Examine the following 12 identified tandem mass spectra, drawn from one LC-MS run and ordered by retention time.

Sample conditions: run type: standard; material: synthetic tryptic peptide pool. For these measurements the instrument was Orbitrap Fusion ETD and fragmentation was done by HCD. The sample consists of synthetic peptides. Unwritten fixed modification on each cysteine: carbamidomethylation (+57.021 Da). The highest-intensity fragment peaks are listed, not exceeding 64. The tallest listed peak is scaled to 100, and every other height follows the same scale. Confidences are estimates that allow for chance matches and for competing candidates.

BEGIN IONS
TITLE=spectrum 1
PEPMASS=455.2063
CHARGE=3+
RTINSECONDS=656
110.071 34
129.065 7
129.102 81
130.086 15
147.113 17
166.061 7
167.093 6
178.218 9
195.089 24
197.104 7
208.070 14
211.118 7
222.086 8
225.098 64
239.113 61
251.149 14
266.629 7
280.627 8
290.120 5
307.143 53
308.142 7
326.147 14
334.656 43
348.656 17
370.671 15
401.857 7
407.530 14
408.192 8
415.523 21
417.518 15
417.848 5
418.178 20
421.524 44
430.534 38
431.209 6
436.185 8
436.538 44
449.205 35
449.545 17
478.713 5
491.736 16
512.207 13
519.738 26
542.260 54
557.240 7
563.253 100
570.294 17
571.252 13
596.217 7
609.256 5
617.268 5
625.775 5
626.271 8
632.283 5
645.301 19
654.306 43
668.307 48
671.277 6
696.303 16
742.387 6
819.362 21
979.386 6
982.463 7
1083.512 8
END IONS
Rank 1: THSGERPYECK - 99%
Theoretical neutral mass: 1362.5986 Da
Matched peaks: y1+ = 147.113, y2+ = 307.143, y3+ = 436.185, y5+ = 696.303, y5++ = 348.656, y8++ = 519.738, y9++ = 563.253, y10+++ = 421.524, b2+ = 239.113, b3+ = 326.147, b5+ = 512.207, b6+ = 668.307, b6++ = 334.656, b10++ = 609.256, y1-H2O+ = 129.102, y1-NH3+ = 130.086, y2-NH3+ = 290.120, y3-H2O+ = 418.178, a2+ = 211.118, prec-H2O+++ = 449.205, internal-HS-CO = 197.104, internal-HS = 225.098, Imm-H = 110.071, y2+ isotope = 308.142, prec-H2O+++ isotope = 449.545

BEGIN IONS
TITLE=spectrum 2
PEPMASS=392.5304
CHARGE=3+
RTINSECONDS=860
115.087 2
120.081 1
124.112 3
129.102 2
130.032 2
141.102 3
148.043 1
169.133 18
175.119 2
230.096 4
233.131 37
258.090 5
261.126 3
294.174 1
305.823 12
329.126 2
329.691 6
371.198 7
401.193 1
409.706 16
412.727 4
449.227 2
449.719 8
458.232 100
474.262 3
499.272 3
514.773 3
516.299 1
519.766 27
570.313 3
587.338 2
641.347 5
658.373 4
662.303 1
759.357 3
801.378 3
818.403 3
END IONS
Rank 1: M(+15.99)LPCAAGARGR - 99%
Theoretical neutral mass: 1174.5699 Da
Matched peaks: y1+ = 175.119, y5+ = 516.299, y6+ = 587.338, y6++ = 294.174, y7+ = 658.373, y7++ = 329.691, y8+ = 818.403, y8++ = 409.706, y9++ = 458.232, y9+++ = 305.823, y10++ = 514.773, b2+ = 261.126, y5-NH3+ = 499.272, y6-NH3+ = 570.313, y7-NH3+ = 641.347, y8-NH3+ = 801.378, y8-NH3++ = 401.193, y9-NH3++ = 449.719, a2+ = 233.131, prec-CH4SO+++ = 371.198, internal-PC-CO = 230.096, internal-PC = 258.090, internal-PCA = 329.126

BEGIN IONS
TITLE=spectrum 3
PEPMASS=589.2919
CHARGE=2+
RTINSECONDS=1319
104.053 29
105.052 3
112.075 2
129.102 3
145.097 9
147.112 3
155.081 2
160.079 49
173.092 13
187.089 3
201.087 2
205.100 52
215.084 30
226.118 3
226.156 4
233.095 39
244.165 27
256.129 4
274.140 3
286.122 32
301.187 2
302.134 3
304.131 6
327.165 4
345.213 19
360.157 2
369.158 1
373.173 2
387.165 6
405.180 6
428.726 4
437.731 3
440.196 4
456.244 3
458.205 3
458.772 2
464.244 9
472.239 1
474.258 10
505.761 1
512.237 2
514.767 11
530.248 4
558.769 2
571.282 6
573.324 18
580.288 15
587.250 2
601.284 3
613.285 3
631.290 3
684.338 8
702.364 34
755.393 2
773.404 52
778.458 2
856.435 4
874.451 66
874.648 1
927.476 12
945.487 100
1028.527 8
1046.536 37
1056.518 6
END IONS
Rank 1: MTATAEVETPK - 99%
Theoretical neutral mass: 1176.5696 Da
Matched peaks: y1+ = 147.112, y2+ = 244.165, y3+ = 345.213, y4+ = 474.258, y5+ = 573.324, y6+ = 702.364, y7+ = 773.404, y8+ = 874.451, y8++ = 437.731, y9+ = 945.487, y10+ = 1046.536, b2+ = 233.095, b3+ = 304.131, b4+ = 405.180, y1-H2O+ = 129.102, y2-H2O+ = 226.156, y4-H2O+ = 456.244, y7-H2O+ = 755.393, y8-H2O+ = 856.435, y8-H2O++ = 428.726, y9-H2O+ = 927.476, y9-H2O++ = 464.244, y10-H2O+ = 1028.527, y10-H2O++ = 514.767, b2-H2O+ = 215.084, b3-H2O+ = 286.122, b4-H2O+ = 387.165, b5-H2O+ = 458.205, b6-H2O+ = 587.250, a2+ = 205.100, prec-H2O++ = 580.288, internal-TA-CO = 145.097, internal-TA-H2O = 155.081, internal-TA = 173.092, internal-AE = 201.087, internal-TAT-H2O = 256.129, internal-TAT = 274.140, internal-TAE = 302.134, internal-ATAE = 373.173, Imm-M = 104.053

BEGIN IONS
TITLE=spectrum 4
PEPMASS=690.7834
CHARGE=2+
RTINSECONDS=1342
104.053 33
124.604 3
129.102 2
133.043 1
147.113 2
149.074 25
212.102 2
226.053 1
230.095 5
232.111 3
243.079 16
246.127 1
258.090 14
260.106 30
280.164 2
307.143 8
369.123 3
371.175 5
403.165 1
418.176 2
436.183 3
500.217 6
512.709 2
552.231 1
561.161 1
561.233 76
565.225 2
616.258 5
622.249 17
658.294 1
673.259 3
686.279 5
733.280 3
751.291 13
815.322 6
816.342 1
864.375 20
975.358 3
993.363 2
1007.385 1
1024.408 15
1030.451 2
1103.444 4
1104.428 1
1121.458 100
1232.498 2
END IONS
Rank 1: MQPCLEGEECK - 99%
Theoretical neutral mass: 1379.5520 Da
Matched peaks: y1+ = 147.113, y2+ = 307.143, y3+ = 436.183, y4+ = 565.225, y5+ = 622.249, y6+ = 751.291, y7+ = 864.375, y8+ = 1024.408, y8++ = 512.709, y9+ = 1121.458, y9++ = 561.233, b2+ = 260.106, b7+ = 816.342, y1-H2O+ = 129.102, y3-H2O+ = 418.176, y6-H2O+ = 733.280, y8-NH3+ = 1007.385, y9-H2O+ = 1103.444, y9-NH3+ = 1104.428, y9-H2O++ = 552.231, y10-NH3+ = 1232.498, y10-H2O++ = 616.258, b2-NH3+ = 243.079, a2+ = 232.111, internal-PC-CO = 230.095, internal-PC = 258.090, internal-PCL = 371.175, internal-CLE = 403.165, internal-PCLE = 500.217, internal-PCLEGE = 686.279, Imm-M = 104.053, Imm-C(cam) = 133.043

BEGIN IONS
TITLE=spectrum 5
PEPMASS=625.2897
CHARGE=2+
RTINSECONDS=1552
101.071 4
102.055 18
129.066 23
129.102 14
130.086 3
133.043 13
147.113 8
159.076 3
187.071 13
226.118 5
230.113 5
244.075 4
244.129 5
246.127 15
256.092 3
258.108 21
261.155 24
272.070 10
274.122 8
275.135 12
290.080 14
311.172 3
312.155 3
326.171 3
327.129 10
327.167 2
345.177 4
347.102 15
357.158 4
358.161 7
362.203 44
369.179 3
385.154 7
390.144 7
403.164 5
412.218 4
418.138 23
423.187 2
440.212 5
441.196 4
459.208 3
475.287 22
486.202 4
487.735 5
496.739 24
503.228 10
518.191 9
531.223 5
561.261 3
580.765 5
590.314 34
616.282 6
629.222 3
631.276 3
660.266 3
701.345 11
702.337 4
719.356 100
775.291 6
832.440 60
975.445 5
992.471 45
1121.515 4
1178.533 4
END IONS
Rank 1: AGECIEDITNK - 99%
Theoretical neutral mass: 1248.5656 Da
Matched peaks: y1+ = 147.113, y2+ = 261.155, y3+ = 362.203, y4+ = 475.287, y5+ = 590.314, y6+ = 719.356, y7+ = 832.440, y8+ = 992.471, y8++ = 496.739, y9+ = 1121.515, y9++ = 561.261, y10+ = 1178.533, b2+ = 129.066, b3+ = 258.108, b4+ = 418.138, b5+ = 531.223, b6+ = 660.266, b7+ = 775.291, y1-H2O+ = 129.102, y1-NH3+ = 130.086, y2-NH3+ = 244.129, y3-NH3+ = 345.177, y6-H2O+ = 701.345, y8-NH3+ = 975.445, y8-H2O++ = 487.735, y10-H2O++ = 580.765, a2+ = 101.071, a3+ = 230.113, a4+ = 390.144, a5+ = 503.228, prec-H2O++ = 616.282, internal-GE-CO = 159.076, internal-GE = 187.071, internal-CI-CO = 246.127, internal-EC-H2O = 272.070, internal-CI = 274.122, internal-EC = 290.080, internal-GEC = 347.102, internal-IED = 358.161, internal-ECI-H2O = 385.154, internal-ECI = 403.164, internal-EDIT = 459.208, internal-CIED = 518.191, Imm-E = 102.055, Imm-C(cam) = 133.043, y6-H2O+ isotope = 702.337

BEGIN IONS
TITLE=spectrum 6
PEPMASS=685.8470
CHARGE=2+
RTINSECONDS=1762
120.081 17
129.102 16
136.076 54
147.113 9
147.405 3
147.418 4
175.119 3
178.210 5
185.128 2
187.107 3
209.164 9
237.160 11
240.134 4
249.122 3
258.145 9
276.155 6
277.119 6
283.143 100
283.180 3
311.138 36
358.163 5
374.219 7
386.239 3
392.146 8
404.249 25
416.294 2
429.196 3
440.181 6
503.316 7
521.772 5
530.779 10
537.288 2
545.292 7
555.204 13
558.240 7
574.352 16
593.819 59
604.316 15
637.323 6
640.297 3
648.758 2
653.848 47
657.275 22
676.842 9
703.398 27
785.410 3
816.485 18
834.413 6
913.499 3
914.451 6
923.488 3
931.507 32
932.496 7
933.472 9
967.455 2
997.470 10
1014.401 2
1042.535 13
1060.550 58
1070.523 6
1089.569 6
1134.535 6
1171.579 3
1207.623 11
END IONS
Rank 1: YFEDIEAVKEK - 99%
Theoretical neutral mass: 1369.6765 Da
Matched peaks: y1+ = 147.113, y2+ = 276.155, y3+ = 404.249, y4+ = 503.316, y5+ = 574.352, y6+ = 703.398, y7+ = 816.485, y8+ = 931.507, y9+ = 1060.550, y9++ = 530.779, y10+ = 1207.623, y10++ = 604.316, b2+ = 311.138, b3+ = 440.181, b4+ = 555.204, y1-H2O+ = 129.102, y2-H2O+ = 258.145, y3-H2O+ = 386.239, y8-H2O+ = 913.499, y9-H2O+ = 1042.535, y9-H2O++ = 521.772, a2+ = 283.143, prec-H2O++ = 676.842, internal-FE-CO = 249.122, internal-FE = 277.119, internal-EDI = 358.163, internal-FED = 392.146, internal-DIEA = 429.196, Imm-F = 120.081, Imm-Y = 136.076, y8+ isotope = 932.496

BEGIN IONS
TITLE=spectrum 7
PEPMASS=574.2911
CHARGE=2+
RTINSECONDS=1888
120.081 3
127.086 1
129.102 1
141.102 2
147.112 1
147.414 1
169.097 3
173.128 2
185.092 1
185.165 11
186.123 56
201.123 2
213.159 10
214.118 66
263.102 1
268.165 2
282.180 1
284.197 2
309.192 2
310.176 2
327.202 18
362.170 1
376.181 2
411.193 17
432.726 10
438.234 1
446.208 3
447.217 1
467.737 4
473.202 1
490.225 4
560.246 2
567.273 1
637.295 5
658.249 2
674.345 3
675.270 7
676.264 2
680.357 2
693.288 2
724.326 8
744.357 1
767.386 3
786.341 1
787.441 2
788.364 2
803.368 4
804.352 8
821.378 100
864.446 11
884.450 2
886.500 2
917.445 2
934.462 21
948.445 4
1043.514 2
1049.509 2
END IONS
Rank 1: NVIPSFNNDK - 99%
Theoretical neutral mass: 1146.5669 Da
Matched peaks: y1+ = 147.112, y3+ = 376.181, y4+ = 490.225, y5+ = 637.295, y6+ = 724.326, y7+ = 821.378, y7++ = 411.193, y8+ = 934.462, y8++ = 467.737, b2+ = 214.118, b3+ = 327.202, y1-H2O+ = 129.102, y4-NH3+ = 473.202, y7-H2O+ = 803.368, y7-NH3+ = 804.352, b3-H2O+ = 309.192, b3-NH3+ = 310.176, a2+ = 186.123, internal-PS = 185.092, internal-VI-CO = 185.165, internal-VI = 213.159, internal-PSFN = 446.208, internal-PSFNN = 560.246, internal-PSFNND = 675.270, Imm-F = 120.081, internal-PSFN isotope = 447.217, internal-PSFNND isotope = 676.264

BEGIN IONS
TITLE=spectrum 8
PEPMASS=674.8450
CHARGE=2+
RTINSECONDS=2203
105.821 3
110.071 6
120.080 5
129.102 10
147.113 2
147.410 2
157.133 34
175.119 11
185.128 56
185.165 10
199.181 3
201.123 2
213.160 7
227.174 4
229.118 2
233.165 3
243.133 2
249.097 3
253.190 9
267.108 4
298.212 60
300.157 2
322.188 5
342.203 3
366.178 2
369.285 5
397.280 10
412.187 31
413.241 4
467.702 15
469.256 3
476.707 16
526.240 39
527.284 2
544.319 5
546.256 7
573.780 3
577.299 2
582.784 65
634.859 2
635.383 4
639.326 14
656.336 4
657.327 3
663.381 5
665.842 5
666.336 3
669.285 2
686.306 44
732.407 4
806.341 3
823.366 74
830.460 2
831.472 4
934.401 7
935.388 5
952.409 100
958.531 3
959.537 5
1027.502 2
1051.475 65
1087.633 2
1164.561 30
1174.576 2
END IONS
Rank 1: ALLVEHCGFFR - 99%
Theoretical neutral mass: 1347.6758 Da
Matched peaks: y1+ = 175.119, y2+ = 322.188, y3+ = 469.256, y5+ = 686.306, y6+ = 823.366, y6++ = 412.187, y7+ = 952.409, y7++ = 476.707, y8+ = 1051.475, y8++ = 526.240, y9+ = 1164.561, y9++ = 582.784, y10++ = 639.326, b2+ = 185.128, b3+ = 298.212, b4+ = 397.280, b6+ = 663.381, b9+ = 1027.502, b10+ = 1174.576, y5-NH3+ = 669.285, y6-NH3+ = 806.341, y7-H2O+ = 934.401, y7-NH3+ = 935.388, y7-H2O++ = 467.702, y9-H2O++ = 573.780, a2+ = 157.133, a4+ = 369.285, a6+ = 635.383, prec-H2O++ = 665.842, prec-NH3++ = 666.336, internal-LV-CO = 185.165, internal-LL-CO = 199.181, internal-VE-CO = 201.123, internal-LV = 213.160, internal-LL = 227.174, internal-VE = 229.118, internal-EH-H2O = 249.097, internal-EH = 267.108, internal-LVE = 342.203, internal-VEH = 366.178, Imm-H = 110.071, Imm-F = 120.080

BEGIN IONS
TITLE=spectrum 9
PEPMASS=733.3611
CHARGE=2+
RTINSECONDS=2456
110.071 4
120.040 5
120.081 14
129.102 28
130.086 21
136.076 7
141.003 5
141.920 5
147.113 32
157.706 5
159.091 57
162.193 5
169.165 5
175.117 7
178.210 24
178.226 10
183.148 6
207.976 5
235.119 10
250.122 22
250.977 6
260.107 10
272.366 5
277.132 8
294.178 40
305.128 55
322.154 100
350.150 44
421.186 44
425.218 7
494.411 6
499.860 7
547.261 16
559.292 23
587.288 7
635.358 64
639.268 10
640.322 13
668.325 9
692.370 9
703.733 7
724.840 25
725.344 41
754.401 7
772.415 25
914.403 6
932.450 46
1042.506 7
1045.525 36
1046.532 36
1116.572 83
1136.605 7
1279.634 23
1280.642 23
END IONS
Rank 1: WYAICHPLMFK - 99%
Theoretical neutral mass: 1464.7046 Da
Matched peaks: y1+ = 147.113, y2+ = 294.178, y3+ = 425.218, y5+ = 635.358, y6+ = 772.415, y7+ = 932.450, y8+ = 1045.525, y9+ = 1116.572, y10+ = 1279.634, y10++ = 640.322, b2+ = 350.150, b3+ = 421.186, y1-H2O+ = 129.102, y1-NH3+ = 130.086, a2+ = 322.154, prec-NH3++ = 724.840, internal-HP = 235.119, Imm-H = 110.071, Imm-F = 120.081, Imm-Y = 136.076, Imm-W = 159.091, prec-NH3++ isotope = 725.344, y8+ isotope = 1046.532, y10+ isotope = 1280.642

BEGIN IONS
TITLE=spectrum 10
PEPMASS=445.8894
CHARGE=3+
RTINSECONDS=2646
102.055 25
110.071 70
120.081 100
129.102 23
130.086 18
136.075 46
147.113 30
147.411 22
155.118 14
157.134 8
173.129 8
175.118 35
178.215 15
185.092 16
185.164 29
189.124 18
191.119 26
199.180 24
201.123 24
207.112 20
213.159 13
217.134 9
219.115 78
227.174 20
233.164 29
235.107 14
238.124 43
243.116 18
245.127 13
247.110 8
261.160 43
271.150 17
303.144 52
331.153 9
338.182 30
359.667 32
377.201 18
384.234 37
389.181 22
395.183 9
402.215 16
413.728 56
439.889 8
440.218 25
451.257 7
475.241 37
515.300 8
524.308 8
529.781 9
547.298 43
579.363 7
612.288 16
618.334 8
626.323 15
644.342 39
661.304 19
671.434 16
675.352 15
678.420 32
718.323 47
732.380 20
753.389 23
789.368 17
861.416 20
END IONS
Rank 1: NRIYAGGEHYR - 99%
Theoretical neutral mass: 1334.6480 Da
Matched peaks: y1+ = 175.118, y2+ = 338.182, y3+ = 475.241, y3++ = 238.124, y5+ = 661.304, y5++ = 331.153, y6+ = 718.323, y6++ = 359.667, y7+ = 789.368, y7++ = 395.183, b2+ = 271.150, b2++ = 136.075, b3+ = 384.234, b4+ = 547.298, b5+ = 618.334, b6+ = 675.352, b7+ = 732.380, b8+ = 861.416, prec-H2O+++ = 439.889, prec-NH3+++ = 440.218, Imm-E = 102.055, Imm-H = 110.071

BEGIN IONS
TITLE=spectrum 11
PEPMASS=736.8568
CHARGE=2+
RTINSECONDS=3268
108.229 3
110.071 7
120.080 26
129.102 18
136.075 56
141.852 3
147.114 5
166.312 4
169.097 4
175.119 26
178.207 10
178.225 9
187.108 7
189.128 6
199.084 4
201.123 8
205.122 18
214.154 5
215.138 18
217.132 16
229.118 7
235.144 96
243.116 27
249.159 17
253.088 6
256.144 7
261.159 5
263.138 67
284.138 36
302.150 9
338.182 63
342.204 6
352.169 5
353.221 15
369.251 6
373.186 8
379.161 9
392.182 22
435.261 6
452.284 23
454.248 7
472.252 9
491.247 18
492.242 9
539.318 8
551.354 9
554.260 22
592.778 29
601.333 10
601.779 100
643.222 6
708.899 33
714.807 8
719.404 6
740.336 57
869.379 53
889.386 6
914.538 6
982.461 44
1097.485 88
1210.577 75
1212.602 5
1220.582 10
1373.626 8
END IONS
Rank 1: VYLDLEWTDYR - 99%
Theoretical neutral mass: 1471.6983 Da
Matched peaks: y1+ = 175.119, y2+ = 338.182, y4+ = 554.260, y5+ = 740.336, y6+ = 869.379, y7+ = 982.461, y8+ = 1097.485, y9+ = 1210.577, y10+ = 1373.626, b2+ = 263.138, b4+ = 491.247, a2+ = 235.144, internal-LD-CO = 201.123, internal-LD = 229.118, internal-LDL = 342.204, internal-YLD = 392.182, Imm-Y = 136.075, b4+ isotope = 492.242

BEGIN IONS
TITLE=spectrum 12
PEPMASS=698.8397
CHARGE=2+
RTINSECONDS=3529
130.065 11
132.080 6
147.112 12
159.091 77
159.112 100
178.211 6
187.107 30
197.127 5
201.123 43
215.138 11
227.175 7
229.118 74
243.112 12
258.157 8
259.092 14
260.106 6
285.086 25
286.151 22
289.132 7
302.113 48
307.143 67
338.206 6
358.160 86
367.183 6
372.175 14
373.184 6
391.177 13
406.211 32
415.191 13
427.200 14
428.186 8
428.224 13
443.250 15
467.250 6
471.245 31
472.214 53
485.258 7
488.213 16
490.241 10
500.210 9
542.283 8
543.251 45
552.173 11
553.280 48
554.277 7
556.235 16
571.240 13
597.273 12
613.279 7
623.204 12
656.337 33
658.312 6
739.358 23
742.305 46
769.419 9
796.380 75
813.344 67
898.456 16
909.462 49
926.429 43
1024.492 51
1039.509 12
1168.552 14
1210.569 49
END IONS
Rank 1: SVWDLGWFVCK - 99%
Theoretical neutral mass: 1395.6645 Da
Matched peaks: y1+ = 147.112, y2+ = 307.143, y3+ = 406.211, y4+ = 553.280, y5+ = 739.358, y6+ = 796.380, y7+ = 909.462, y8+ = 1024.492, y9+ = 1210.569, b2+ = 187.107, b3+ = 373.184, b4+ = 488.213, b6+ = 658.312, y2-H2O+ = 289.132, y9-NH3++ = 597.273, a2+ = 159.112, internal-DL-CO = 201.123, internal-DL = 229.118, internal-VW-CO = 258.157, internal-VC = 260.106, internal-VW = 286.151, internal-WD = 302.113, internal-GWF = 391.177, internal-WDL = 415.191, internal-WDLG = 472.214, internal-GWFV = 490.241, Imm-W = 159.091, y4+ isotope = 554.277